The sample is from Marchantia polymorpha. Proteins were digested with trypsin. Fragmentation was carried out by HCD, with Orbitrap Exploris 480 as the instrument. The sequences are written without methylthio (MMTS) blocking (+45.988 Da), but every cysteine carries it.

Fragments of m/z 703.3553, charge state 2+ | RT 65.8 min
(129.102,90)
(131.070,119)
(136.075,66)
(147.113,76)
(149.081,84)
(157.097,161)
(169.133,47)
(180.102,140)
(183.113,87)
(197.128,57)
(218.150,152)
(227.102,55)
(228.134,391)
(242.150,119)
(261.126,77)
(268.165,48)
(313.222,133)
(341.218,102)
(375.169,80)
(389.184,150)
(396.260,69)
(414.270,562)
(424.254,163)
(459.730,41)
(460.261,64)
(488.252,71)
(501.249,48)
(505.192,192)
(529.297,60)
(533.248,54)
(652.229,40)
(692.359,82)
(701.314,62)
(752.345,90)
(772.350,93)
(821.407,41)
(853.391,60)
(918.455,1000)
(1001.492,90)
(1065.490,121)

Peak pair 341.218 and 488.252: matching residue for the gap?
Gap of 147.034 observed, consistent with residue mass 147.035 for methionine (M) with oxidation.

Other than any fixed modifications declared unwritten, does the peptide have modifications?
Yes, oxidation on M5.

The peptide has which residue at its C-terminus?
Lysine [K].

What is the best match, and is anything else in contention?
VGALM(ox)PEYDPVAK (confidence 0.99)

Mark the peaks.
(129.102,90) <a(2)>
(131.070,119) <n/a>
(136.075,66) <imm(Y)>
(147.113,76) <y(1)>
(149.081,84) <n/a>
(157.097,161) <b(2)>
(169.133,47) <int(PV-CO)>
(180.102,140) <n/a>
(183.113,87) <n/a>
(197.128,57) <int(PV)>
(218.150,152) <y(2)>
(227.102,55) <int(PE)>
(228.134,391) <b(3)>
(242.150,119) <int(GAL)>
(261.126,77) <int(LM(ox))>
(268.165,48) <int(PVA)>
(313.222,133) <a(4)>
(341.218,102) <b(4)>
(375.169,80) <n/a>
(389.184,150) <int(GALM(ox))>
(396.260,69) <y(4)-H2O>
(414.270,562) <y(4)>
(424.254,163) <b(5)-CH4SO>
(459.730,41) <y(8)++>
(460.261,64) <a(5)>
(488.252,71) <b(5)>
(501.249,48) <y(9)-CH4SO++>
(505.192,192) <int(PEYD)>
(529.297,60) <y(5)>
(533.248,54) <y(9)++>
(652.229,40) <n/a>
(692.359,82) <y(6)>
(701.314,62) <int(PEYDPV)>
(752.345,90) <n/a>
(772.350,93) <n/a>
(821.407,41) <y(7)>
(853.391,60) <n/a>
(918.455,1000) <y(8)>
(1001.492,90) <y(9)-CH4SO>
(1065.490,121) <y(9)>